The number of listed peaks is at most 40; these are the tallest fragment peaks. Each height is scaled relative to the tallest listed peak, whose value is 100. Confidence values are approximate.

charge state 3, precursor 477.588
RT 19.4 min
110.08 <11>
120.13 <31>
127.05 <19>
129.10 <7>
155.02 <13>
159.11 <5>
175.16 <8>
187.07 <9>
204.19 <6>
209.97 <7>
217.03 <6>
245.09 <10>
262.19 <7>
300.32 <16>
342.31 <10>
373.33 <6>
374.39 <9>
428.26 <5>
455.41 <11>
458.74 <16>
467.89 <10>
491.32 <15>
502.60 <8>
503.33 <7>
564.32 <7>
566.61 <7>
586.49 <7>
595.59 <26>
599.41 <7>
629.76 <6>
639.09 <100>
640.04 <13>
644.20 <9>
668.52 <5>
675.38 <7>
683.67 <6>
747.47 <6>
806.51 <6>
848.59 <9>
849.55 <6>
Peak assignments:
* 175.16 = y1
* 262.19 = y2
* 491.32 = y5
* 848.59 = y8
* 502.60 = y9^2
* 595.59 = y11^2
* 639.09 = y12^2
* 458.74 = y13^3
* 155.02 = b2
* 245.09 = y2-NH3
* 586.49 = y11-H2O^2
* 127.05 = a2
* 120.13 = F immonium
* 849.55 = y8 iso1
Sequence: GPSGQRPIFGATSR
Probability correct: 99%
Modified residues: none | Intensity explained: 57% | Bonds covered: 8 of 13 | Measured neutral mass: 1429.742 Da

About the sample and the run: The analysed material came from Toxoplasma gondii. Isolated conoid preparation run on 12% Bis-Tris SDS-PAGE, lanes cut into three sections and pooled, in-gel trypsin digestion; 2 h gradient on C18 CSH nanocolumn, Orbitrap Eclipse OT-IT-HCD. Proteolysis was carried out with trypsin. Analysis was carried out on Orbitrap Eclipse. Low-resolution MS/MS; allow 0.5 m/z on fragment masses.